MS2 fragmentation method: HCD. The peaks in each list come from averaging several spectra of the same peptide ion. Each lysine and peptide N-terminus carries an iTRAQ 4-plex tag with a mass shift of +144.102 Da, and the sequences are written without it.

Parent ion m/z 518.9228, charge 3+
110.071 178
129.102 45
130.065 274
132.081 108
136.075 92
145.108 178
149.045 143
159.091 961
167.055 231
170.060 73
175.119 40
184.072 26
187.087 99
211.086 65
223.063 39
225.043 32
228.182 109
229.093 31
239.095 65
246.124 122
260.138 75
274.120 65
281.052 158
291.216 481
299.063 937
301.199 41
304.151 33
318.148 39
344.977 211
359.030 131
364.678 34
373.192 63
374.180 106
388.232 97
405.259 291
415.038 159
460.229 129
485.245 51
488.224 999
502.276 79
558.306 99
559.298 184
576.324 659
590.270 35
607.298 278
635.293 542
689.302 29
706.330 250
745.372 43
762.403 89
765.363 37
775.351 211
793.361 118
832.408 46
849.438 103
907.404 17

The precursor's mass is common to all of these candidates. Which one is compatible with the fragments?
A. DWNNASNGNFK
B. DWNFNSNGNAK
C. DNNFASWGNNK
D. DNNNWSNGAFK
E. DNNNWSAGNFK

C, which is DNNFASWGNNK. The matched b and y ions number 2 for A, 2 for B, 11 for C, 4 for D and 4 for E.

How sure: 99%
Peaks accounted for:
y1 291.216
y2 405.259
y4 576.324
y5 762.403
y6 849.438
b1 260.138
b2 374.180
b3 488.224
b4 635.293
b5 706.330
b6 793.361
y2-17 388.232
y3-17 502.276
y4-18 558.306
y4-17 559.298
y5-17 745.372
y5-17^2 373.192
y6-17 832.408
b5-17 689.302
b6-18 775.351
a3 460.229
a4 607.298
a6 765.363
NN internal 229.093
SW-28 internal 246.124
SW internal 274.120
immonium W 159.091
tag ion 145.108